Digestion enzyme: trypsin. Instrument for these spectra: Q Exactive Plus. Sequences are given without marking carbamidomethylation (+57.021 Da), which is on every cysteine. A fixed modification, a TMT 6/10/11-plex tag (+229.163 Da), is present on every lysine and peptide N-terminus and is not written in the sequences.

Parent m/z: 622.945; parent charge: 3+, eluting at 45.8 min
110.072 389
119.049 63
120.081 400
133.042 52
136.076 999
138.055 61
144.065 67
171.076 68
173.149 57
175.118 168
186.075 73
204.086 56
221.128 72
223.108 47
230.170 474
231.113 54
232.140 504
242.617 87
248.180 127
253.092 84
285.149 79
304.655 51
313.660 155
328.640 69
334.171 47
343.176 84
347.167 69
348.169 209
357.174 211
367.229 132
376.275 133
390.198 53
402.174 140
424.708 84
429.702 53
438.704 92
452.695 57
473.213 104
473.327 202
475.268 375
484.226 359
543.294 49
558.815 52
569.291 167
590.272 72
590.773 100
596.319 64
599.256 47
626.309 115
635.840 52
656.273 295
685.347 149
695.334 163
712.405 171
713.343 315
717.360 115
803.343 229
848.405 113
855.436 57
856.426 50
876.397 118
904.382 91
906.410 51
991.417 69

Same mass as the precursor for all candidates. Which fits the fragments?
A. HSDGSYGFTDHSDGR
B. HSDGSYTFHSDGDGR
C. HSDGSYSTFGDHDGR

Answer: C, HSDGSYSTFGDHDGR. Series b and y, matched ions: 13 for A, 13 for B and 22 for C.

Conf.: 0.99
Peak assignments: immonium H 110.07 | immonium F 120.08 | immonium Y 136.08 | y1 175.12 | whole tag 230.17 | y2 232.14 | y4++ 242.62 | int. DH 253.09 | b3++ 285.15 | b4-H2O++ 304.66 | b4++ 313.66 | y6++ 328.64 | y3 347.17 | b5-H2O++ 348.17 | b5++ 357.17 | b1 367.23 | y7++ 402.17 | b6-H2O++ 429.70 | b6++ 438.70 | y8++ 452.70 | b7-H2O++ 473.21 | y4 484.23 | b3 569.29 | y5 599.26 | b4 626.31 | y6 656.27 | a5 685.35 | b5-H2O 695.33 | b5 713.34 | y7 803.34 | a6 848.41 | b6 876.40 | y8 904.38 | y9 991.42